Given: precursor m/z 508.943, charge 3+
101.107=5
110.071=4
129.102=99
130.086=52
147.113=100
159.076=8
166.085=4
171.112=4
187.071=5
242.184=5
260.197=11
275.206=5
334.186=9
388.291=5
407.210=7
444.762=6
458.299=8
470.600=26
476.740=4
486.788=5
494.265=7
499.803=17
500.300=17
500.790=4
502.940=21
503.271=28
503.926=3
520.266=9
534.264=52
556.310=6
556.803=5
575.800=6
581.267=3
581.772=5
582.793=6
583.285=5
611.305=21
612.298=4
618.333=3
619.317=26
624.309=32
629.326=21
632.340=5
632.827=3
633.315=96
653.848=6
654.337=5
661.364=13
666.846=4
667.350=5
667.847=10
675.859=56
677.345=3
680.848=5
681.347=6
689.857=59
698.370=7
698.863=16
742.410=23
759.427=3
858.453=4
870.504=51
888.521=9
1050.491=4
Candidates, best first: {"DAARPRPSSEPTLK": 0.99}
Share of listed intensity explained: 61% | Residues whose order the peaks leave open: A3-R4, P5-R6, P7-E10
Annotation: y1 +K (147.113); y2 +L (260.197); y4 +PT (458.299); y8 (858.453); y10++ +PR (556.310); y13+++ +AAR (470.600); b2 +DA (187.071); b6++ (334.186); b10++ (534.264); b11++ +P (582.793); b12++ +T (633.315); b13++ +L (689.857); y1-H2O (129.102); y1-NH3 (130.086); y12-NH3++ (661.364); b10-NH3 (1050.491); b12-H2O++ (624.309); b13-H2O++ (680.848); b13-NH3++ (681.347); a2 (159.076); precursor-H2O+++ (502.940); precursor-NH3+++ (503.271); Imm-K (101.107)

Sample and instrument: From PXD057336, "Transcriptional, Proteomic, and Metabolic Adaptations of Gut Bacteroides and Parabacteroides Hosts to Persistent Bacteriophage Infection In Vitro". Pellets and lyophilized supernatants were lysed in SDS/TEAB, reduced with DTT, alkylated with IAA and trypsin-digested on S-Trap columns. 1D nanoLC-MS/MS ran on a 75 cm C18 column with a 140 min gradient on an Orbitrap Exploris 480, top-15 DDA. The proteins underwent trypsin digestion. Note that the data were acquired on Orbitrap Exploris 480 with HCD fragmentation.